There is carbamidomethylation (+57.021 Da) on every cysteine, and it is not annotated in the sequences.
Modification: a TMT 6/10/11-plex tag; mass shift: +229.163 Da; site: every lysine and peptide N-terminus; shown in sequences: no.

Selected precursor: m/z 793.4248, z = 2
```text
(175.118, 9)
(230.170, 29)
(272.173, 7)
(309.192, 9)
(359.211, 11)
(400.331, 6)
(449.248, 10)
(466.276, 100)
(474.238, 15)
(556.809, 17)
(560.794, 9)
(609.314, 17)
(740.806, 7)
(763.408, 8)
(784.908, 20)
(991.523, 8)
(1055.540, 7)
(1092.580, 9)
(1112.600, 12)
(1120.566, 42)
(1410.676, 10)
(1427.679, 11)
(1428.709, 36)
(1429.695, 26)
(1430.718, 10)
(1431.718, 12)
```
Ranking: {"EDCKEPPPR": "99%"}
Theoretical neutral mass: 1584.8336 Da; Cleavages seen: 7 of 8; Taxon: Bos taurus; Neutral mass: 1584.835 Da
Peak annotations: 175.118 = y1, 272.173 = y2, 466.276 = y4, 1112.600 = y7, 556.809 = y7^2+, 359.211 = b1, 474.238 = b2, 991.523 = b4, 1120.566 = b5, 609.314 = b6^2+, 449.248 = y4-NH3, 784.908 = prec-NH3^2+, 230.170 = intact tag

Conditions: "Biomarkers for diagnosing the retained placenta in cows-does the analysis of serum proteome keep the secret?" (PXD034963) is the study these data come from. The sample was sourced from Bos taurus. Experimental condition: material: serum; time: 12-24 h after calving; mixed groups: retained placenta and physiologic puerperium samples plus pooled internal standard. enzyme=trypsin. The data come from Q Exactive.